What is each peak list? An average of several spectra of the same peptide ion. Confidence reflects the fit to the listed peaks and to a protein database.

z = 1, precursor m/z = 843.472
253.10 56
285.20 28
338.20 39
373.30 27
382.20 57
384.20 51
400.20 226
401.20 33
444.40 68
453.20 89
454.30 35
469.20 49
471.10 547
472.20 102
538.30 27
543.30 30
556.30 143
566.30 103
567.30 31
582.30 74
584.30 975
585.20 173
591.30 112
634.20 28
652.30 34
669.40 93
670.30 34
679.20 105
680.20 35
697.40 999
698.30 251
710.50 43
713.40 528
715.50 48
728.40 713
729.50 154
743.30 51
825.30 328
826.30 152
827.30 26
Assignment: DHFAILK
Confidence: near certain
Monoisotopic mass: 842.4650 Da; Cleavages seen: 6 of 6; Residues whose order the peaks leave open: none
Fragment annotation: 697.40 -> b6 | 584.30 -> b5 | 728.40 -> y6 | 471.10 -> b4 | 698.30 -> b6 M+1 | 400.20 -> b3 | 585.20 -> b5 M+1 | 729.50 -> y6 M+1 | 556.30 -> a5 | 591.30 -> y5 | 566.30 -> b5-H2O | 472.20 -> b4 M+1 | 669.40 -> a6 | 453.20 -> b4-H2O | 454.30 -> b4-H2O M+1 | 401.20 -> b3 M+1 | 567.30 -> b5-H2O M+1

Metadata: The sample material stems from Escherichia coli. The technique used to fragment the peptides was CID. Fragments were measured at unit resolution, so match them within 0.5 m/z.